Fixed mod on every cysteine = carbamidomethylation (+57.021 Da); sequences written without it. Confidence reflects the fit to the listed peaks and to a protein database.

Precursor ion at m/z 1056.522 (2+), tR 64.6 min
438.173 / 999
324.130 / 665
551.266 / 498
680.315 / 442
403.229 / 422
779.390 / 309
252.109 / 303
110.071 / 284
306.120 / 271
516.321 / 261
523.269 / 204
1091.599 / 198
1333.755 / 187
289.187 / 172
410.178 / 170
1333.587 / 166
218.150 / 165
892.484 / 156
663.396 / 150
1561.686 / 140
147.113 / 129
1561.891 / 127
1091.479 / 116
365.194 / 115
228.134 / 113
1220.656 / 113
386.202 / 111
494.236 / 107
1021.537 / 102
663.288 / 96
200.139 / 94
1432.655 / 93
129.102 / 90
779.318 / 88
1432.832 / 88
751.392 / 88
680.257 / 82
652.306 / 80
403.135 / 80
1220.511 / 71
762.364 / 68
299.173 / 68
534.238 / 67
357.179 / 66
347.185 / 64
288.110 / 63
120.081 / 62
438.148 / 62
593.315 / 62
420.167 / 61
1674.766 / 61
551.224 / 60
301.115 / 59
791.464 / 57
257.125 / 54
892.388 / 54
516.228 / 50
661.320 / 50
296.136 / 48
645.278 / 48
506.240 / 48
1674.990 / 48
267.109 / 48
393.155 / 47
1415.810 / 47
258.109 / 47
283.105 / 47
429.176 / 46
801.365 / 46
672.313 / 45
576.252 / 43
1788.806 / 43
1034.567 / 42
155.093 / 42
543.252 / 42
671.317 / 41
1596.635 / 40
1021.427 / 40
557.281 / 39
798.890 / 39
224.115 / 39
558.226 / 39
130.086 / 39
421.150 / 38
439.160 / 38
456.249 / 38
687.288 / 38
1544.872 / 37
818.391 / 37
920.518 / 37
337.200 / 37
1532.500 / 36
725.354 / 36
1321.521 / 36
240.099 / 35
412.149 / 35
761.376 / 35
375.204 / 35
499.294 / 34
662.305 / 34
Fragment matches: 147.113: y1 +K; 218.150: y2 +A; 289.187: y3 +A; 403.229: y4 +N; 324.130: b3 +GEH; 438.173: b4 +N; 129.102: y1-H2O; 130.086: y1-NH3; 200.139: y2-H2O; 386.202: y4-NH3; 306.120: b3-H2O; 420.167: b4-H2O; 421.150: b4-NH3; 296.136: a3; 410.178: a4; 224.115: internal HN-CO; 228.134: internal NI; 240.099: internal EQ-H2O; 252.109: internal HN; 257.125: internal NAA; 258.109: internal EQ; 267.109: internal EH; 283.105: internal EGN-H2O; 299.173: internal INA; 301.115: internal EGN; 357.179: internal NIE; 365.194: internal HNI; 375.204: internal FIN; 429.176: internal GNEQ; 456.249: internal NIEV; 494.236: internal EHNI; 110.071: imm. H; 120.081: imm. F
Leading candidate: GEHNIEVLEGNEQFINAAK
Estimated confidence: strong, 90%
Mods: none | Explained intensity: 46% | Bonds covered: 6 of 18

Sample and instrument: organism=Homo sapiens. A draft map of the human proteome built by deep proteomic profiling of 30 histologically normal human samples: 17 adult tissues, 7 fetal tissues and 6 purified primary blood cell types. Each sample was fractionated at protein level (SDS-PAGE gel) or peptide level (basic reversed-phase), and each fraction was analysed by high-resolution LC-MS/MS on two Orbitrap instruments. Sample details: clinical group: histologically normal; time: adult; material: pancreas; extract: SDS-PAGE gel protein fractionation; method: gel fractionation, LTQ Orbitrap Elite; fraction: 19. MS/MS fragmentation: HCD.